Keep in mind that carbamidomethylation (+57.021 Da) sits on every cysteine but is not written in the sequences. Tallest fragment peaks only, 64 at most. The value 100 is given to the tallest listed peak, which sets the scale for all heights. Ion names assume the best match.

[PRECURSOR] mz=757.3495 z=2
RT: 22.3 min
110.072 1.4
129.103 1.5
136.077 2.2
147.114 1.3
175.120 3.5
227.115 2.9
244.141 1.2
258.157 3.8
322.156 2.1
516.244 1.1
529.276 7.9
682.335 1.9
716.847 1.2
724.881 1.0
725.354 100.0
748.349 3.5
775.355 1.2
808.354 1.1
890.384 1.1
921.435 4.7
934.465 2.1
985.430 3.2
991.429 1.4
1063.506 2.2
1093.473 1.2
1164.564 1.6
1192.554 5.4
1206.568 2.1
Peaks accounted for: 175.120: y1 +R; 322.156: y2 +M[Oxidation]; 985.430: y7; 244.141: b2 +SR; 529.276: b5 +LGD; 934.465: b8 +LYE; 1063.506: b9 +E; 1192.554: b10 +E; 258.157: y2-64; 516.244: y4-64; 808.354: y6-64; 921.435: y7-64; 1206.568: y10-64; 227.115: b2-17; 1164.564: a10; 725.354: prec-64^2+; 748.349: prec-18^2+; 136.077: imm(Y)
Best match: SRLGDLYEEEM[Oxidation]R, 0.90
PTMs: oxidation on M11
Calculated monoisotopic mass: 1512.6879 Da
Mass error: -2.3 ppm
Explained intensity: 92%
Bonds covered: 6 of 11
Observed mass: 1512.684 Da
Order not shown by the fragments: S1-R2, L3-D5, L6-E8

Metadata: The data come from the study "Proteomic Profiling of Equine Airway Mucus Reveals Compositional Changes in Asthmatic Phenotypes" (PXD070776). Organism of origin: Equus caballus. The sample: material: airway mucus from bronchoalveolar lavage fluid; extract: Alcian Blue precipitated mucus pellet, FASP tryptic digest. The proteins had been digested by trypsin. Instrument: Q Exactive HF; fragmentation: HCD.